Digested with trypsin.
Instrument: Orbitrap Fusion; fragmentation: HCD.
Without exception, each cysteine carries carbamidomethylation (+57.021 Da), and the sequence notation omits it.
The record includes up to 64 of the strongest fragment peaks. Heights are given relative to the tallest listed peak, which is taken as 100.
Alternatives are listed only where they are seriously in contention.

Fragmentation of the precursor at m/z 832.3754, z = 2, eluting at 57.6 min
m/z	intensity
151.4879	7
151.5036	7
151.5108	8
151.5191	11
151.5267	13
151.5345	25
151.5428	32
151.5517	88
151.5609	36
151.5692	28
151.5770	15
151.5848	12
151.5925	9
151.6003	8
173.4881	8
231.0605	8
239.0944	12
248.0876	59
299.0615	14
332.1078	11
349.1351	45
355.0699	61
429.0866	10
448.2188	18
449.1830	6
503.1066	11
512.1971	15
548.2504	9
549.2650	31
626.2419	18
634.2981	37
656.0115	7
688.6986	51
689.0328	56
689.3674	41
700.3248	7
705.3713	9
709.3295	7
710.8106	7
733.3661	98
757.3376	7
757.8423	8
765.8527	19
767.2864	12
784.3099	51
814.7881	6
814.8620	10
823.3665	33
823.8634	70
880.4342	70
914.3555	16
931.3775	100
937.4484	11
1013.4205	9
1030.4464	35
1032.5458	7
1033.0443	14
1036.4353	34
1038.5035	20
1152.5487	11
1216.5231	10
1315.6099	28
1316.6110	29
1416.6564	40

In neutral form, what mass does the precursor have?
Subtract 1.00728 from the m/z and multiply the result by 2: 1662.736 Da.

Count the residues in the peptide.
Length: 14 residues.

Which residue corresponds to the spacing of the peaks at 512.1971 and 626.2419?
Delta = 114.0448; match: asparagine (N) (residue mass 114.0429).

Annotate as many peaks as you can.
231.0605 (y2-NH3+); 248.0876 (y2+); 332.1078 (y3-NH3+); 349.1351 (y3+); 448.2188 (b4+); 449.1830 (internal DFW); 512.1971 (y4+); 548.2504 (internal DFWV); 626.2419 (y5+); 634.2981 (b5+); 700.3248 (b12-NH3++); 705.3713 (a6+); 733.3661 (b6+); 757.3376 (b13-NH3++); 757.8423 (b13-NH3++ isotope); 765.8527 (b13++); 767.2864 (y7-NH3+); 784.3099 (y7+); 823.3665 (precursor-H2O++); 823.8634 (precursor-NH3++); 880.4342 (b7+); 914.3555 (y8-NH3+); 931.3775 (y8+); 937.4484 (b8+); 1013.4205 (y9-NH3+); 1030.4464 (y9+); 1038.5035 (b9+); 1152.5487 (b10+); 1216.5231 (y10+); 1315.6099 (b11+); 1316.6110 (b11+ isotope); 1416.6564 (b12+)

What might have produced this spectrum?
GKDFWVFGTNYTND
Estimated confidence: secure
Other contenders: none close

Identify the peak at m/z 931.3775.
m/z 931.3775 is identified as y8+, representing the last 8 residues (FGTNYTND), charge 1+.

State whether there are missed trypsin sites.
1 left uncut: after K2.

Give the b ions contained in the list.
b4, b5, b6, b7, b8, b9, b10, b11, b12 and b13.

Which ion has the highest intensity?
Peak at m/z 931.3775, assigned y8+: the last 8 residues (FGTNYTND), charge 1+.